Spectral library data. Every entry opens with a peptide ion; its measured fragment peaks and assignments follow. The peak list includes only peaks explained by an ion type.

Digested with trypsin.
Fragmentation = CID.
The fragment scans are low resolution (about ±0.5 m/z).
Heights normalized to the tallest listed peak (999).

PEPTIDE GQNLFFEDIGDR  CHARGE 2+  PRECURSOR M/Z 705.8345
347.13 201 y3
385.28 95 a4
413.23 230 b4
460.25 292 y4
461.28 38 y4 13C
532.34 55 a5
543.29 115 b5-NH3
544.32 53 b5-NH3 13C
560.42 309 b5
561.35 111 b5 13C
575.31 283 y5
576.31 80 y5 13C
696.70 180 parent-H2O 2+
819.49 77 b7-NH3
836.48 58 b7
851.46 999 y7
852.53 330 y7 13C
934.46 49 b8-NH3
951.45 90 b8
998.55 900 y8
999.56 599 y8 13C
1046.51 43 b9-H2O
1064.51 139 b9
1065.56 93 b9 13C
1111.71 157 y9
1112.75 43 y9 13C
1225.76 239 y10
1226.72 149 y10 13C
Assignment confidence: confident

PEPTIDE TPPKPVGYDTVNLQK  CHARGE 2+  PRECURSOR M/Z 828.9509
278.23 109 b3-H2O
617.42 148 y11 2+
681.64 180 y12 2+
702.45 154 y6
703.39 55 y6 13C
721.18 118 y13-H2O 2+
730.08 543 y13 2+
769.58 190 y14-H2O 2+
778.79 491 y14 2+
820.04 242 parent-H2O 2+
980.76 40 y8
1037.69 90 y9
1136.66 52 y10
1155.76 57 b11
1233.82 999 y11
1234.73 590 y11 13C
1344.92 39 y12-NH3
1361.93 233 y12
1362.86 85 y12 13C
1382.88 153 b13
1383.92 42 b13 13C
1458.94 200 y13
1459.94 144 y13 13C
Assignment confidence: confident

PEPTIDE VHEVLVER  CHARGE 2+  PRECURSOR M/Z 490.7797
175.22 33 y1
220.17 101 b2-NH3
237.22 443 b2
304.33 24 y2
366.24 336 b3
403.29 230 y3
441.42 765 y7 2+
465.33 104 b4
481.68 410 parent-H2O 2+
516.43 111 y4
517.28 38 y4 13C
615.52 304 y5
616.51 63 y5 13C
744.51 999 y6
745.58 301 y6 13C
Assignment confidence: confident

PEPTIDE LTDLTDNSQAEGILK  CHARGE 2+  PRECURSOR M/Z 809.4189
312.17 183 b3-H2O
330.37 123 b3
373.19 75 y3
430.37 330 y4
431.36 91 y4 13C
544.35 146 b5
559.33 86 y5
630.51 433 y6
645.16 269 y12 2+
659.61 134 b6
702.36 77 y13 2+
756.51 107 b7-NH3
758.62 188 y7
773.43 179 b7
800.55 366 parent-H2O 2+
843.53 86 b8-NH3
845.65 603 y8
959.57 416 y9
960.73 145 y9 13C
971.56 108 b9-NH3
988.49 111 b9
1074.70 876 y10
1075.78 222 y10 13C
1170.66 126 b11-H2O
1175.82 999 y11
1176.80 207 y11 13C
1188.78 396 b11
1227.79 86 b12-H2O
1386.84 87 y13-NH3
1403.90 203 y13
1404.92 151 y13 13C
1471.87 91 b14
1472.85 94 b14 13C
Assignment confidence: confident

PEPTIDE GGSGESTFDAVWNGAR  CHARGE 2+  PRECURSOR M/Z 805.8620
303.19 77 y3
417.25 299 y4
603.33 999 y5
604.36 204 y5 13C
705.50 249 y13 2+ or b8-H2O
797.00 218 parent-H2O 2+
838.44 307 b9
888.54 351 y8
889.64 129 y8 13C
990.50 339 b11-H2O
991.54 84 b11-H2O 13C
1008.50 314 b11
1035.67 278 y9
1036.66 118 y9 13C
1223.66 187 y11
Assignment confidence: confident